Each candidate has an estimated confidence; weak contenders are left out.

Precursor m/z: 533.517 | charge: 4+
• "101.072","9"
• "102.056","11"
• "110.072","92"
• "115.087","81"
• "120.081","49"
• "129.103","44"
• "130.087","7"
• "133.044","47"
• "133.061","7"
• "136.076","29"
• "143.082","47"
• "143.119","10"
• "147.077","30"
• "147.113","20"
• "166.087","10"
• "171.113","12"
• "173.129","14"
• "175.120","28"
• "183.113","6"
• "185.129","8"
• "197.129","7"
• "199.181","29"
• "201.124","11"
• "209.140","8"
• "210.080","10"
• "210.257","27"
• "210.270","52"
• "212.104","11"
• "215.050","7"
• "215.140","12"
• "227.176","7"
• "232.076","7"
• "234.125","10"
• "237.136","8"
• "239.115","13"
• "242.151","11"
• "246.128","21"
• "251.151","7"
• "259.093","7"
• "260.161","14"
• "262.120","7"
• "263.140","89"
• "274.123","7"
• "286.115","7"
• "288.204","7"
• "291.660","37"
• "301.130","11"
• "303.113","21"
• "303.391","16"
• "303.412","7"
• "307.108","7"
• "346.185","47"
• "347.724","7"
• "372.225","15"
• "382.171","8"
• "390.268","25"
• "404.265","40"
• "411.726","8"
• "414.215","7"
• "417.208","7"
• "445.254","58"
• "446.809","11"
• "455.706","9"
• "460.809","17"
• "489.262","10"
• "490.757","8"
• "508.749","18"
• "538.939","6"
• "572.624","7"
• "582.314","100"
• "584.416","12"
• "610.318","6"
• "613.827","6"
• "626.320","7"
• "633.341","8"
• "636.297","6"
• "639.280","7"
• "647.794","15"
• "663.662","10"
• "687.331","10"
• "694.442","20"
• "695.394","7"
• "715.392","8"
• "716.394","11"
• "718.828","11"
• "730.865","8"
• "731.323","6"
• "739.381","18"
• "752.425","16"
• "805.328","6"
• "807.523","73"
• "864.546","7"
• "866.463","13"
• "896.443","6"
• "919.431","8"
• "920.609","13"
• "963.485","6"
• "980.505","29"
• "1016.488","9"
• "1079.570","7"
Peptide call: AAC[+57.0215]LTHHNFVNNGIHVGNR [very high]
Matched intensity: 50%
Bonds covered: 15 of 18
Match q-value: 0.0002
Protein: Medium-chain acyl-CoA ligase ACSF2, mitochondrial (Acsf2, Q9VMR6)
Protein's organism: Drosophila melanogaster
Neutral mass: 2130.039 Da
Residues whose order the peaks leave open: H7-N8, G17-N18
Identified fragments:
y1	175.120
y3	346.185
y4	445.254
y5	582.314
y5 2+	291.660
y6	695.394
y7	752.425
y8	866.463
y9	980.505
y9 2+	490.757
y10	1079.570
y11 2+	613.827
y13 2+	739.381
y14 3+	538.939
y15 3+	572.624
y16 3+	610.318
y17 3+	663.662
b2	143.082
b3	303.113
b13 2+	718.828
y9-NH3	963.485
y13-NH3 2+	730.865
b6-H2O	636.297
a2	115.087
internal GI-CO	143.119
internal GI	171.113
internal LT-H2O	197.129
internal HV-CO	209.140
internal LT	215.140
internal AC[+57.0215]	232.076
internal NF-CO	234.125
internal HV	237.136
internal TH	239.115
internal C[+57.0215]L-CO	246.128
internal IH	251.151
internal NF	262.120
internal C[+57.0215]L	274.123
internal NNG	286.115
internal LTHH	489.262
immonium H	110.072
immonium F	120.081
immonium C(cam)	133.044

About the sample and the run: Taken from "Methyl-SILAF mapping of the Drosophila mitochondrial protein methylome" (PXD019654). Sampled organism(s): Drosophila melanogaster. Larvae grown on holidic food with light or isotope-labelled serine; total larval proteins reduced, alkylated, trypsin-digested, desalted on C18; LC-MS/MS on Q Exactive HF. The digest was prepared with trypsin. Precursor fragmentation: HCD.